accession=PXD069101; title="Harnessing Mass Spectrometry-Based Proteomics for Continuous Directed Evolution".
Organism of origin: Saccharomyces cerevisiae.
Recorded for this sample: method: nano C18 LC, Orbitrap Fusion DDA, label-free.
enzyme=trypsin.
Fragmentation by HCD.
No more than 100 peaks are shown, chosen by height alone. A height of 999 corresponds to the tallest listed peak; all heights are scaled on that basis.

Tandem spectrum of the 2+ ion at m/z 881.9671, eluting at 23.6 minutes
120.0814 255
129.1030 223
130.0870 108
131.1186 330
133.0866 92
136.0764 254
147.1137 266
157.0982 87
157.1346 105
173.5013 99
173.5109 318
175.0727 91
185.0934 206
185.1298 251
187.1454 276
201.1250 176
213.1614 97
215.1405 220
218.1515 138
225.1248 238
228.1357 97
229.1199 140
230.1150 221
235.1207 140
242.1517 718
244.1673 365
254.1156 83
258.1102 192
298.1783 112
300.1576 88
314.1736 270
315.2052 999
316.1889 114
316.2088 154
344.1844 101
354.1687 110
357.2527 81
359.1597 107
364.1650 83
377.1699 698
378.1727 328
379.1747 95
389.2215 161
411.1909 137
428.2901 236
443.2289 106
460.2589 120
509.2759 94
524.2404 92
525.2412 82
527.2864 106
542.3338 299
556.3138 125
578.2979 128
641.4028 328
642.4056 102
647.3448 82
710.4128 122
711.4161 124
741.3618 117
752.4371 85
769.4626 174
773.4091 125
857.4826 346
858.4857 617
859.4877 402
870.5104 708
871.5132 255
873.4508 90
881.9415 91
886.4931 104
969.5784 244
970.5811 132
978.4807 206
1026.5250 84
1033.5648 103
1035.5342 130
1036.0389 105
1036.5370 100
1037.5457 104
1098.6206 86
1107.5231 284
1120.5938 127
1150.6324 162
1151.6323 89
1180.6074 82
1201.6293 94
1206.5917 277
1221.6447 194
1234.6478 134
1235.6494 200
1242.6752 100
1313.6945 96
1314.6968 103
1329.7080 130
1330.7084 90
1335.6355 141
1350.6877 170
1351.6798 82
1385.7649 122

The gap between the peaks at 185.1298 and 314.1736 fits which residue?
Difference 129.0438, in line with glutamate (E) (residue mass 129.0426).

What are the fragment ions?
120.0814 -> imm(F), 129.1030 -> y1-H2O+, 130.0870 -> y1-NH3+, 147.1137 -> y1+, 157.1346 -> a2+, 185.1298 -> b2+, 244.1673 -> y2+, 314.1736 -> b3+, 357.2527 -> y3+, 773.4091 -> y7+, 873.4508 -> precursor-NH3++, 886.4931 -> y8+, 1033.5648 -> y9+, 1120.5938 -> y10+, 1206.5917 -> b11+, 1221.6447 -> y11+, 1350.6877 -> y12+, 1351.6798 -> y12+ isotope

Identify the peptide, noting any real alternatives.
- IAEVETSFLSEAEIPK (prob. 98%)

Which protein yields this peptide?
DNA damage-inducible protein 1 (DDI1, P40087), residues 310 to 325.

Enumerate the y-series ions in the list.
y1, y2, y3, y7, y8, y9, y10, y11 and y12.